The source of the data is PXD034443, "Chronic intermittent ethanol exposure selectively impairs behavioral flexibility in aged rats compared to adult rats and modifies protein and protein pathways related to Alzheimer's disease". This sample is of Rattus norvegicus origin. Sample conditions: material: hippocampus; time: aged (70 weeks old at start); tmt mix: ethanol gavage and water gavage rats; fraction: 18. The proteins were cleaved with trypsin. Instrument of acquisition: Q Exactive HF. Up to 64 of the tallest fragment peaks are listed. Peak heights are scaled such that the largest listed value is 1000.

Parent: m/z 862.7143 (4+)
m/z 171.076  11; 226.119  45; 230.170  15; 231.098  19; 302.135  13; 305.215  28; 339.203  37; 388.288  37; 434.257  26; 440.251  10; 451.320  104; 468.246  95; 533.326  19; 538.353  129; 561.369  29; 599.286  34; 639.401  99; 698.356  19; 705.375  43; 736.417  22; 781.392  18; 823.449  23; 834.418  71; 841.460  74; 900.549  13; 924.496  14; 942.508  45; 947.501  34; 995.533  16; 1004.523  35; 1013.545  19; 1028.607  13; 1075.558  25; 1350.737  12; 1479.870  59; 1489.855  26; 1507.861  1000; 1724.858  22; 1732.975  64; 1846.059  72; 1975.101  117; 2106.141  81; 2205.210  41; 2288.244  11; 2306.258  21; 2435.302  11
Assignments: 451.320 = y(1) | 538.353 = y(2) | 639.401 = y(3) | 841.460 = y(5) | 942.508 = y(6) | 1013.545 = y(7) | 434.257 = b(1) | 533.326 = b(2) | 705.375 = b(4) | 834.418 = b(5) | 947.501 = b(6) | 1004.523 = b(7) | 1075.558 = b(8) | 1507.861 = b(9) | 1732.975 = b(11) | 1846.059 = b(12) | 1975.101 = b(13) | 2106.141 = b(14) | 2205.210 = b(15) | 2306.258 = b(16) | 2435.302 = b(17) | 736.417 = y(4)-H2O | 823.449 = y(5)-H2O | 924.496 = y(6)-H2O | 995.533 = y(7)-H2O | 1489.855 = b(9)-H2O | 2288.244 = b(16)-H2O | 1479.870 = a(9) | 226.119 = int(PQ) | 231.098 = int(TE) | 302.135 = int(TEA) | 339.203 = int(PQL) | 468.246 = int(PQLE) | 561.369 = int(GAK[+304.2071]) | 599.286 = int(PQLEM) | 698.356 = int(PQLEMV) | 305.215 = cleaved tag
Possible identities:
1) [+304.2071]-EVGDELGAK[+304.2071]PQLEMVTEATSDTSK[+304.2071] (confidence 0.99)
Elemental formula: C129[13C]21H250N30[15N]6O52S
Theoretical neutral mass: 3446.8272 Da
Precursor mass error: +0.3 ppm
Share of listed intensity explained: 95%
Taxon: Rattus norvegicus